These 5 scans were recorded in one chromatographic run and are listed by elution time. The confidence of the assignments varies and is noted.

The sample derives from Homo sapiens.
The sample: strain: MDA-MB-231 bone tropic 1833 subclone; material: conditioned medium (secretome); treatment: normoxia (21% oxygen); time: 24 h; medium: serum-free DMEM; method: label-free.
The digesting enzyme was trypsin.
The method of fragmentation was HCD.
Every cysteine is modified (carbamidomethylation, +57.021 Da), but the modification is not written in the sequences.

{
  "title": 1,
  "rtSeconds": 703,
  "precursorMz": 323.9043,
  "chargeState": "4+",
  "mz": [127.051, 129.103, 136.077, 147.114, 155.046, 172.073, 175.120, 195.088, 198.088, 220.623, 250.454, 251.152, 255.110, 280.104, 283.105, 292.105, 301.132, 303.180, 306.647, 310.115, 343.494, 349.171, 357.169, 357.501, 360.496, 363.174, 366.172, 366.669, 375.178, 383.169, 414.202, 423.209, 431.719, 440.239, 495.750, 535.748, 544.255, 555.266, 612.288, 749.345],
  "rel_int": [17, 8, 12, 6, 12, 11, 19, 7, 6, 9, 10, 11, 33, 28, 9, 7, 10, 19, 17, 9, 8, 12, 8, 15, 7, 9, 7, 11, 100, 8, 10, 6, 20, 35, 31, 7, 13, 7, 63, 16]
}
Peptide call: MGNGALHGDHQR
Reliability: 99%
Monoisotopic mass: 1291.5840 Da
Precursor error: +3.2 ppm
Bonds covered: 8 of 11
From protein: Complement C1q tumor necrosis factor-related protein 3 (C1QTNF3, Q9BXJ4)
Interpreted peaks: y6^2 at 375.178, y5 at 612.288, y3 at 440.239, y9^2 at 495.750, y7^2 at 431.719, y1 at 175.120, y2 at 303.180, y5^2 at 306.647, y6 at 749.345, b6 at 544.255, y6-NH3^2 at 366.669, int. GN at 172.073, int. LH at 251.152, y6^3 at 250.454, int. HGD at 310.115, y3^2 at 220.623, y6-H2O^2 at 366.172, int. HG at 195.088, y4 at 555.266, y3-NH3 at 423.209

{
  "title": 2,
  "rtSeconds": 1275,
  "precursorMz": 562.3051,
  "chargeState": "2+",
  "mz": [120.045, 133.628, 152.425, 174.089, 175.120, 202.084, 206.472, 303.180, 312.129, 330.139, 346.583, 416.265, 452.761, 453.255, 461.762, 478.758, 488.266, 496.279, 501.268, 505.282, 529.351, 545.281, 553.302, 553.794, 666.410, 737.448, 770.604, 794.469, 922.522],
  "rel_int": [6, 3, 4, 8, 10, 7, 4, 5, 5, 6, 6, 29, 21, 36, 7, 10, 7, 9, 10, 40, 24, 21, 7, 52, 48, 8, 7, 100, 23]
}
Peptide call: NSQGAHLLQR
Reliability: 99%
Monoisotopic mass: 1122.5894 Da
Precursor error: +5.6 ppm
Bonds covered: 9 of 9
From protein: A disintegrin and metalloproteinase with thrombospondin motifs 15 (ADAMTS15, Q8TE58)
Interpreted peaks: y7 at 794.469, p-NH3^2 at 553.794, y5 at 666.410, y9^2 at 505.282, y8-NH3^2 at 453.255, y3 at 416.265, y4 at 529.351, y8 at 922.522, y1 at 175.120, y9-H2O^2 at 496.279, y6 at 737.448, a2 at 174.089, b2 at 202.084, p-H2O^2 at 553.302, b3 at 330.139, b3-H2O at 312.129, y2 at 303.180

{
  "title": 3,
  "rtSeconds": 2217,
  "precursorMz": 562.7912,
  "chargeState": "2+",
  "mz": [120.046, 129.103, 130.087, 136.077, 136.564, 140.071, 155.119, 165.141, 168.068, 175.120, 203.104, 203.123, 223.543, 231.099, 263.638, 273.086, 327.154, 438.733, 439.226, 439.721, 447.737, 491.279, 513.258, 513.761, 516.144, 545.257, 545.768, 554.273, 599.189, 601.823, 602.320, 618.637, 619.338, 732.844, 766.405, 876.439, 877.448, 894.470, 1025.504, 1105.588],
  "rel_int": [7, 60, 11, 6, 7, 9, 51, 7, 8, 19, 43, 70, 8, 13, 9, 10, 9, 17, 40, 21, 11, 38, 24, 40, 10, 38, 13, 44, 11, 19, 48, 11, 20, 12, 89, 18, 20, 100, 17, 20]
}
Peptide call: VMQFQGMKR
Reliability: 99%
Monoisotopic mass: 1123.5631 Da
Precursor error: +4.3 ppm
Bonds covered: 6 of 8
From protein: Legumain (LGMN, Q99538)
Interpreted peaks: y7 at 894.470, y6 at 766.405, a2 at 203.123, y7-NH3^2 at 439.226, y4 at 491.279, y8^2 at 513.258, y5 at 619.338, y7-NH3 at 877.448, y1 at 175.120, y8 at 1025.504, y7^2 at 447.737

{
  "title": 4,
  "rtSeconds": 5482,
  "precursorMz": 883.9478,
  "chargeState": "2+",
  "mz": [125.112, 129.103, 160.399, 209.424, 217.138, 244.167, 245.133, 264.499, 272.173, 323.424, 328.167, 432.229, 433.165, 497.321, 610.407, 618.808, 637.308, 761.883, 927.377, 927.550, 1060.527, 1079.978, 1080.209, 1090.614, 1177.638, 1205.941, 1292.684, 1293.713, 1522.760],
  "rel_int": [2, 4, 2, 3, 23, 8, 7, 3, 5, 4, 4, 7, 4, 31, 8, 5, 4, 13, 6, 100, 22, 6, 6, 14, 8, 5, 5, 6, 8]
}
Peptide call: MITEDSYPGYIPKPR
Reliability: 99%
Monoisotopic mass: 1765.8709 Da
Precursor error: +5.7 ppm
Bonds covered: 7 of 14
From protein: Cell migration-inducing and hyaluronan-binding protein (CEMIP, Q8WUJ3)
Interpreted peaks: y8 at 927.550, y4 at 497.321, a2 at 217.138, y9 at 1090.614, y13^2 at 761.883, y13 at 1522.760, y10 at 1177.638, y5 at 610.407, b2 at 245.133, y2 at 272.173, b3-H2O at 328.167

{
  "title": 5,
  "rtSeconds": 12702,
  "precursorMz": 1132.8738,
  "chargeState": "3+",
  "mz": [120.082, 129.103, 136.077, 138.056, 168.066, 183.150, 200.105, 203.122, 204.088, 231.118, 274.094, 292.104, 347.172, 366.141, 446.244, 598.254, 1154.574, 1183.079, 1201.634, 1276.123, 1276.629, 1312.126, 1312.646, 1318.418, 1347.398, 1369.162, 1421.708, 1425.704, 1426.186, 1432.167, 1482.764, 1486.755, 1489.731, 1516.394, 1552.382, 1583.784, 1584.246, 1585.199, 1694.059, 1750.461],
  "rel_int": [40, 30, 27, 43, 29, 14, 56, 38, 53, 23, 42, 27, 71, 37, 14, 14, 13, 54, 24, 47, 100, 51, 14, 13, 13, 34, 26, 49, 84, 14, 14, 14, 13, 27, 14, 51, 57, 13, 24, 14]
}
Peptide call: MVSDINN[Deamidated]AWGCLEQVEKGYEEWLLNEIR
Reliability: 80%
Alternatives: MVSDIN[Deamidated]NAWGCLEQVEKGYEEWLLNEIR, 5%
The site of the modification is ambiguous.
From protein: Alpha-actinin-1 (ACTN1, P12814)
Interpreted peaks for the leading candidate: y20^2 13C at 1276.629, y23^2 at 1426.186, y19^2 at 1183.079, y20^2 at 1276.123, a2 at 203.122, y22^2 at 1369.162, immonium Y at 136.077, y11 at 1421.708, y9 at 1201.634, b2 at 231.118, y18^2 at 1154.574